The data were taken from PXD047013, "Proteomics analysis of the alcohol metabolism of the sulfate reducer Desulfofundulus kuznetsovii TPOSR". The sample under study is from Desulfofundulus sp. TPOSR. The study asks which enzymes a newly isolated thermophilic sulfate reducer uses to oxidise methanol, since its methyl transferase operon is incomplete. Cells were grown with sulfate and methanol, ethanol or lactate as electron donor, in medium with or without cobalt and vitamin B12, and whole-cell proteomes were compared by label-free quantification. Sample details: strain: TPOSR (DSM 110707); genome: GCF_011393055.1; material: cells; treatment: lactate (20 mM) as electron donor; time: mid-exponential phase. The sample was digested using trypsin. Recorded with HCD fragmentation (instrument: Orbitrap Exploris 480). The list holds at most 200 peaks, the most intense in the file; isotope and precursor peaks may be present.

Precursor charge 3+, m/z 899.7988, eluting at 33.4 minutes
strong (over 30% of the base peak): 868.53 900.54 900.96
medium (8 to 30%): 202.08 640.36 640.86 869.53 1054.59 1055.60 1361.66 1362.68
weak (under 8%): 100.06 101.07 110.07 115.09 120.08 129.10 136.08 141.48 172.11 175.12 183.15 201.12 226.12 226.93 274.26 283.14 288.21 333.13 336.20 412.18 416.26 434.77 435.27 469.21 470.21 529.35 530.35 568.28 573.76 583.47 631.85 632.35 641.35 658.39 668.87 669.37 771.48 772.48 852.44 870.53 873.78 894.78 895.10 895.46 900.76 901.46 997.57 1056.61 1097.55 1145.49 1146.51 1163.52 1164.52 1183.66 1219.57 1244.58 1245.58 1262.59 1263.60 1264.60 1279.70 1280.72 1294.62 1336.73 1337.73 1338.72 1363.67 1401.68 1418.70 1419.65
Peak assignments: 175.12 [y1+ +R], 288.21 [y2+ +I], 416.26 [y3+ +Q], 529.35 [y4+ +I], 658.39 [y5+ +E], 771.48 [y6+ +L], 868.53 [y7+ +P], 434.77 [y7++], 997.57 [y8+ +E], 1054.59 [y9+ +G], 1279.70 [y11+ +PQ], 640.36 [y11++], 1336.73 [y12+ +G], 668.87 [y12++], 202.08 [b2+ +SN], 333.13 [b3+ +M], 1163.52 [b10+], 1262.59 [b11+ +V], 1361.66 [b12+ +V], 1418.70 [b13+ +G], 641.35 [y5-NH3+], 631.85 [y11-NH3++], 1145.49 [b10-H2O+], 1146.51 [b10-NH3+], 573.76 [b10-NH3++], 1244.58 [b11-H2O+], 1401.68 [b13-NH3+], 201.12 [internal SL], 226.12 [internal PQ], 283.14 [internal GPQ], 412.18 [internal PQGE], 101.07 [Imm-Q], 110.07 [Imm-H], 136.08 [Imm-Y], 530.35 [y4+ isotope], 632.35 [y11-NH3++ isotope], 640.86 [y11++ isotope], 669.37 [y12++ isotope], 772.48 [y6+ isotope], 869.53 [y7+ isotope], 870.53 [y7+ 2nd isotope], 1055.60 [y9+ isotope], 1056.61 [y9+ 2nd isotope], 1164.52 [b10+ isotope], 1245.58 [b11-H2O+ isotope], 1263.60 [b11+ isotope], 1264.60 [b11+ 2nd isotope], 1337.73 [y12+ isotope], 1362.68 [b12+ isotope], 1363.67 [b12+ 2nd isotope]
ID: SNMYQSLHTTVVGPQGEPLEIQIR - high
Modifications: none; Explained intensity: 59%; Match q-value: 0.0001; Source protein: GTP diphosphokinase (SAMN02745219_03271, A0A1M6LXS8); Location: 311-334